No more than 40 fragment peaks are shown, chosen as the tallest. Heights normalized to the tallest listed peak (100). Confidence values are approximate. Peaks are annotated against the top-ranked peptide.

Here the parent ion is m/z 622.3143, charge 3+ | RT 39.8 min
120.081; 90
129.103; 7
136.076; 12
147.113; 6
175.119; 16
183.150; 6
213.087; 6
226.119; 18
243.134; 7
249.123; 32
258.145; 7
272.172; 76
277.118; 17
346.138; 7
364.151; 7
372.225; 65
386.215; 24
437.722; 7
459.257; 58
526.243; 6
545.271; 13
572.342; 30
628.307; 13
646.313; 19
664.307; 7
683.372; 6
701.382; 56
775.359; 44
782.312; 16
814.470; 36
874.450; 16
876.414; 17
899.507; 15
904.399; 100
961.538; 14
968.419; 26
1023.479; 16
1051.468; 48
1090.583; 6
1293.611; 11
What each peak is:
147.113,y1 +K
372.225,y3 +PQ
459.257,y4 +S
572.342,y5 +L
701.382,y6 +E
814.470,y7 +L
961.538,y8 +F
1090.583,y9 +E
545.271,b5
646.313,b6 +T
775.359,b7 +E
904.399,b8 +E
1051.468,b9 +F
526.243,b9^2+
1293.611,b11 +LE
129.103,y1-H2O
258.145,y2-NH3
683.372,y6-H2O
628.307,b6-H2O
876.414,a8
1023.479,a9
226.119,int PQ
243.134,int LE
249.123,int EF-CO
277.118,int EF
120.081,imm F
Best hit: RDVSSTEEFLELSPQK (99%)
Modified residues: none | Molecular formula: C80H129N21O30 | Monoisotopic mass: 1863.9214 Da | Precursor error: -0.2 ppm | Neutral mass: 1863.921 Da | Order taken from the database: R1-S5, P14-Q15

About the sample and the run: The sample analysed here came from Homo sapiens. Spectra were acquired by HCD fragmentation.